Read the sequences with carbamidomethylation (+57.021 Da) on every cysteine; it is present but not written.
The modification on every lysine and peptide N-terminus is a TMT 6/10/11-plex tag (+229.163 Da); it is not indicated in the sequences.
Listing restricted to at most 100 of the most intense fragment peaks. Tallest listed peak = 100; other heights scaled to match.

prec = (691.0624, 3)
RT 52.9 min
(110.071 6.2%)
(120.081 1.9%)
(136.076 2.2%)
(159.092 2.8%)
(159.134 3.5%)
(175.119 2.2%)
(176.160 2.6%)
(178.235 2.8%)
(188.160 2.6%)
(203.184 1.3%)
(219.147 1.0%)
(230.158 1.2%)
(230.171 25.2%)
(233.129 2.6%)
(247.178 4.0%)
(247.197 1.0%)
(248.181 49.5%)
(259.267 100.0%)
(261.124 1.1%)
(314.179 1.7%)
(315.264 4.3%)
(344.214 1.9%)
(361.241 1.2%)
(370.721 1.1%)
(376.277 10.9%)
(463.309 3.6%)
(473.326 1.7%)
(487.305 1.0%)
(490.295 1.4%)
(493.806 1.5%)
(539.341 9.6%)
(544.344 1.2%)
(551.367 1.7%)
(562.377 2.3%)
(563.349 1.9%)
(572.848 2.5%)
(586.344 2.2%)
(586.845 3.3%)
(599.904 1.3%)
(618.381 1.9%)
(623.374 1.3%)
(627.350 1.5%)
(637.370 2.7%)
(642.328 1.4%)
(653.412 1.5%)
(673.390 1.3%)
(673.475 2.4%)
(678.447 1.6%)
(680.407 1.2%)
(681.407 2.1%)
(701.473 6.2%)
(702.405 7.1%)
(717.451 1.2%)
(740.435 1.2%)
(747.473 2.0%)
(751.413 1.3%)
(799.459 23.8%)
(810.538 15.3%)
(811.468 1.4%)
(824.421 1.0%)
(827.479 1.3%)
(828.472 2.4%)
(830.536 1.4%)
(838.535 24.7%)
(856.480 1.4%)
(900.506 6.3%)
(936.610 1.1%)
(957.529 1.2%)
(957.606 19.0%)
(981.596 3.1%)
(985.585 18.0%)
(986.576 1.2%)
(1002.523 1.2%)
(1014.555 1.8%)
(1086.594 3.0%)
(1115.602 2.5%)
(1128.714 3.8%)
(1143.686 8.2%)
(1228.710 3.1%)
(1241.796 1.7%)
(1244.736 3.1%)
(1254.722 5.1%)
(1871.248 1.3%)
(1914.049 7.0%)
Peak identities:
| m/z | ion |
|---|---|
| 376.28 | y(1) +K |
| 539.34 | y(2) +Y |
| 702.41 | y(3) +Y |
| 799.46 | y(4) +P |
| 900.51 | y(5) +T |
| 1086.59 | y(6) +W |
| 344.21 | b(1) +N |
| 701.47 | b(2) +K |
| 838.54 | b(3) +H |
| 586.34 | b(5)(2+) +FW |
| 1254.72 | b(6)-H2O |
| 673.48 | a(2) |
| 810.54 | a(3) |
| 828.47 | KHFW internal |
| 110.07 | immonium H |
| 120.08 | immonium F |
| 136.08 | immonium Y |
| 159.09 | immonium W |
| 230.17 | whole tag |
First choice: NKHFWTPYYK
Reliability: 99%
Other contenders: n/a
Modified residues: only the fixed ones; Formula: C93[13C]12H150N19[15N]3O21; Calculated mass: 2070.1660 Da; Bond coverage: 9 of 9; Protein's organism: Bacillus subtilis
Another precursor seems to contribute: M[Oxidation]IHLAPNTSSTIVSK, 3+, precursor 691.73. Ions: y(2) 463.31, b(2) 490.30, y(3) 562.38, b(3) 627.35, b(4) 740.44, b(5) 811.47

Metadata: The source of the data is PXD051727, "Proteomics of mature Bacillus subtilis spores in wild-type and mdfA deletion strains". Sample source (organism): Bacillus subtilis PY79. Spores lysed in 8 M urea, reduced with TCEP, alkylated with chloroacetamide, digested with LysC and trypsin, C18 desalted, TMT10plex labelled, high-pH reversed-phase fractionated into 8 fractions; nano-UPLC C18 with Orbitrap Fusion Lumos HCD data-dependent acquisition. Conditions of this sample: strain: PY79; material: mature spores; extract: high pH reversed-phase peptide fraction; fraction: 8. The peptides come from proteins digested with trypsin.